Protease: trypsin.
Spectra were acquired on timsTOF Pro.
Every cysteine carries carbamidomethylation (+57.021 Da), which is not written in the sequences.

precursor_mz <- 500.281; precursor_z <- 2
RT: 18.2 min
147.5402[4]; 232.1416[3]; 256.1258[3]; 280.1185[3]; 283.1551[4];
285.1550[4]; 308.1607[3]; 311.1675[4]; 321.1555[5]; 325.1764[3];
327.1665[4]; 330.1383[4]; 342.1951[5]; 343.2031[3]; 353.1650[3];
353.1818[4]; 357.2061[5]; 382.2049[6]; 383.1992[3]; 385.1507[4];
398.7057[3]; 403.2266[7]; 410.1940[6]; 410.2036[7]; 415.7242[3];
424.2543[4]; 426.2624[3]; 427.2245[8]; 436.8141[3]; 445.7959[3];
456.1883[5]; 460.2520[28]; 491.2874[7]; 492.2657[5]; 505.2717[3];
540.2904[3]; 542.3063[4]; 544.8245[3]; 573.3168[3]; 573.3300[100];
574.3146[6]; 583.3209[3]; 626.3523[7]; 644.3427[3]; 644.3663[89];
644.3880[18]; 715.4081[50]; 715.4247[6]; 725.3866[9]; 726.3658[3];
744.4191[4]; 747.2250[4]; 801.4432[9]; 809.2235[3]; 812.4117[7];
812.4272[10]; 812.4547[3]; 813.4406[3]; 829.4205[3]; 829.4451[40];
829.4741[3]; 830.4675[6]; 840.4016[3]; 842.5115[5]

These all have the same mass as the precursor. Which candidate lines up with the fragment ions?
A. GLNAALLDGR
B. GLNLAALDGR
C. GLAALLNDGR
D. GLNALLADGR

A, peptide GLNAALLDGR. b and y ions that find a matching peak: 8 for A, 5 for B, 2 for C and 5 for D.

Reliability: near certain
Peak labels: 232.1416 y2, 285.1550 b3, 330.1383 y3-NH3, 410.2036 b5-NH3, 427.2245 b5, 460.2520 y4, 573.3300 y5, 626.3523 y6-H2O, 644.3663 y6, 715.4081 y7, 812.4272 y8-NH3, 829.4451 y8